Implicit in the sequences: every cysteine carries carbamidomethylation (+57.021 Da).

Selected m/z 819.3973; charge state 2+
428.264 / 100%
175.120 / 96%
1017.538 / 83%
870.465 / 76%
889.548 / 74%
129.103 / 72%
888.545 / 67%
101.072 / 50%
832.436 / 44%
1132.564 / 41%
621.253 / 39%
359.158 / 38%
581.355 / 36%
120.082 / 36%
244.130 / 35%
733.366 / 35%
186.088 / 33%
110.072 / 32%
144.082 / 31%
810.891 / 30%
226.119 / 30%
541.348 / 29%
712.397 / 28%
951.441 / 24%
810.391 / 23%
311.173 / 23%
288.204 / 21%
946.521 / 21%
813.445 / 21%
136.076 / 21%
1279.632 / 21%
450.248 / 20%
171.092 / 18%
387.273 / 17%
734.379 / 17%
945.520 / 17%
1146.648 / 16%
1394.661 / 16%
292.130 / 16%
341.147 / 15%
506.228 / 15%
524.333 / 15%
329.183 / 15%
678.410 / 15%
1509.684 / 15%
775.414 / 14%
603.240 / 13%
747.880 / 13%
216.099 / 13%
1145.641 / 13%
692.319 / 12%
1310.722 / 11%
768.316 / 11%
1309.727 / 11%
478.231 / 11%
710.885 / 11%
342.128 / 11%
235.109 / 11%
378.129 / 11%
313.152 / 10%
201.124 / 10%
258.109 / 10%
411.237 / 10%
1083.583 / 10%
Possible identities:
1) KDDFDFGTMGHVIR: 99%
PTMs: none
Monoisotopic mass: 1636.7668 Da
Error: +8.1 ppm
Matched intensity: 47%
Bonds covered: 13 of 13
Neutral mass: 1636.780 Da
Order taken from the database: none
Explained peaks:
428.264 / 100% unassigned
175.120 / 96% y1
1017.538 / 83% y9
870.465 / 76% y8
889.548 / 74% unassigned
129.103 / 72% unassigned
888.545 / 67% unassigned
101.072 / 50% unassigned
832.436 / 44% unassigned
1132.564 / 41% y10
621.253 / 39% b5
359.158 / 38% b3
581.355 / 36% y5
120.082 / 36% immonium F
244.130 / 35% b2
733.366 / 35% unassigned
186.088 / 33% unassigned
110.072 / 32% immonium H
144.082 / 31% unassigned
810.891 / 30% prec-H2O^2+ isotope
226.119 / 30% b2-H2O
541.348 / 29% unassigned
712.397 / 28% y6
951.441 / 24% unassigned
810.391 / 23% prec-H2O^2+
311.173 / 23% unassigned
288.204 / 21% y2
946.521 / 21% unassigned
813.445 / 21% y7
136.076 / 21% unassigned
1279.632 / 21% y11
450.248 / 20% unassigned
171.092 / 18% unassigned
387.273 / 17% y3
734.379 / 17% unassigned
945.520 / 17% unassigned
1146.648 / 16% unassigned
1394.661 / 16% y12
292.130 / 16% unassigned
341.147 / 15% b3-H2O
506.228 / 15% b4
524.333 / 15% y4
329.183 / 15% unassigned
678.410 / 15% unassigned
1509.684 / 15% y13
775.414 / 14% unassigned
603.240 / 13% b5-H2O
747.880 / 13% unassigned
216.099 / 13% unassigned
1145.641 / 13% unassigned
692.319 / 12% unassigned
1310.722 / 11% unassigned
768.316 / 11% unassigned
1309.727 / 11% unassigned
478.231 / 11% a4
710.885 / 11% unassigned
342.128 / 11% b3-NH3
235.109 / 11% unassigned
378.129 / 11% internal DDF
313.152 / 10% unassigned
201.124 / 10% unassigned
258.109 / 10% unassigned
411.237 / 10% unassigned
1083.583 / 10% unassigned

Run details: The sample comes from Homo sapiens. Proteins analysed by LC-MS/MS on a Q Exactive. Experimental condition: method: Q Exactive, LC-MS/MS. The spectra were recorded with HCD fragmentation.